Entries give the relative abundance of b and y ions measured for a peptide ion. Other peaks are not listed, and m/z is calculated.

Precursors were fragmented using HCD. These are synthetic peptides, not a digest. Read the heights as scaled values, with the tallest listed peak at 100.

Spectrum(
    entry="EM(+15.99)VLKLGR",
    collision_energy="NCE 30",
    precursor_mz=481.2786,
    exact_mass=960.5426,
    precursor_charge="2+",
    ms2=[(175.119, 28, "y_1"), (232.140, 36, "y_2"), (237.163, 3, "y_4(2+)"), (277.085, 42, "b_2"), (293.705, 11, "y_5(2+)"), (343.240, 19, "y_6(2+)"), (345.224, 66, "y_3"), (376.154, 23, "b_3"), (416.757, 25, "y_7(2+)"), (473.319, 98, "y_4"), (489.238, 3, "b_4"), (586.404, 100, "y_5"), (685.472, 90, "y_6"), (730.417, 2, "b_6"), (787.438, 2, "b_7")]
)

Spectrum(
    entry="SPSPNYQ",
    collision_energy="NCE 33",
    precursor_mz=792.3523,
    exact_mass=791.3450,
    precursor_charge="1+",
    ms2=[(147.076, 12, "y_1"), (185.092, 25, "b_2"), (272.124, 14, "b_3"), (310.140, 47, "y_2"), (483.220, 12, "b_5"), (521.235, 100, "y_4"), (608.267, 10, "y_5"), (646.283, 19, "b_6")]
)

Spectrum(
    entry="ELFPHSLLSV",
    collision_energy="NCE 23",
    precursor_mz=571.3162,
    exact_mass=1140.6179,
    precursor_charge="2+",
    ms2=[(118.086, 27, "y_1"), (205.118, 100, "y_2"), (243.134, 25, "b_2"), (318.202, 7, "y_3"), (390.202, 5, "b_3"), (412.719, 2, "b_7(2+)"), (450.253, 7, "y_8(2+)"), (469.261, 4, "b_8(2+)"), (506.795, 1, "y_9(2+)"), (512.777, 8, "b_9(2+)"), (624.314, 1, "b_5"), (655.377, 5, "y_6"), (711.346, 2, "b_6"), (752.430, 32, "y_7"), (824.430, 11, "b_7"), (899.499, 32, "y_8"), (937.514, 46, "b_8"), (1024.546, 15, "b_9")]
)

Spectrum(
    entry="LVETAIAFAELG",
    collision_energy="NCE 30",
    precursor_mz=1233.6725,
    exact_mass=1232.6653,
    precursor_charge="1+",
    ms2=[(213.160, 15, "b_2"), (342.202, 20, "b_3"), (443.250, 16, "b_4"), (514.287, 100, "b_5"), (627.371, 43, "b_6"), (698.408, 46, "b_7"), (845.477, 23, "b_8"), (916.514, 16, "b_9"), (1045.556, 7, "b_10")]
)

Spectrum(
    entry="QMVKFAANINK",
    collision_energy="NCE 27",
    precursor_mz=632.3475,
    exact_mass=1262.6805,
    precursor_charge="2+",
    ms2=[(147.113, 56, "y_1"), (260.106, 51, "b_2"), (261.156, 97, "y_2"), (359.175, 49, "b_3"), (374.240, 11, "y_3"), (488.283, 11, "y_4"), (502.798, 13, "y_9(2+)"), (559.320, 40, "y_5"), (568.318, 74, "y_10(2+)"), (630.357, 69, "y_6"), (777.425, 100, "y_7"), (890.455, 13, "b_8"), (905.520, 99, "y_8"), (1003.539, 19, "b_9"), (1004.589, 83, "y_9"), (1117.582, 16, "b_10")]
)

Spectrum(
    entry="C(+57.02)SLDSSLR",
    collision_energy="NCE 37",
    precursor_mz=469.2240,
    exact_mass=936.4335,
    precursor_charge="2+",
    ms2=[(175.119, 34, "y_1"), (248.070, 23, "b_2"), (288.203, 8, "y_2"), (361.154, 4, "b_3"), (375.235, 10, "y_3"), (462.267, 100, "y_4"), (577.294, 88, "y_5"), (690.378, 58, "y_6"), (777.410, 46, "y_7")]
)

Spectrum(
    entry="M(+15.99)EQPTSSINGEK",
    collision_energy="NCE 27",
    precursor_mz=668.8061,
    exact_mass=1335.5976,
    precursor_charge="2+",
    ms2=[(147.113, 2, "y_1"), (277.085, 24, "b_2"), (333.177, 3, "y_3"), (405.144, 50, "b_3"), (447.220, 6, "y_4"), (466.738, 6, "y_9(2+)"), (530.767, 3, "y_10(2+)"), (560.304, 3, "y_5"), (603.244, 1, "b_5"), (647.336, 6, "y_6"), (734.368, 7, "y_7"), (835.416, 5, "y_8"), (932.468, 100, "y_9"), (1060.527, 9, "y_10"), (1189.570, 2, "y_11")]
)

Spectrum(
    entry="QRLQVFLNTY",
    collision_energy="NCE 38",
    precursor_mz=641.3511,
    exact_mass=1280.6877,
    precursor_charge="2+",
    ms2=[(182.081, 80, "y_1"), (283.129, 33, "y_2"), (285.167, 13, "b_2"), (313.193, 7, "b_5(2+)"), (398.251, 7, "b_3"), (526.310, 49, "b_4"), (625.378, 84, "b_5"), (772.446, 100, "b_6"), (885.531, 55, "b_7"), (999.573, 46, "b_8")]
)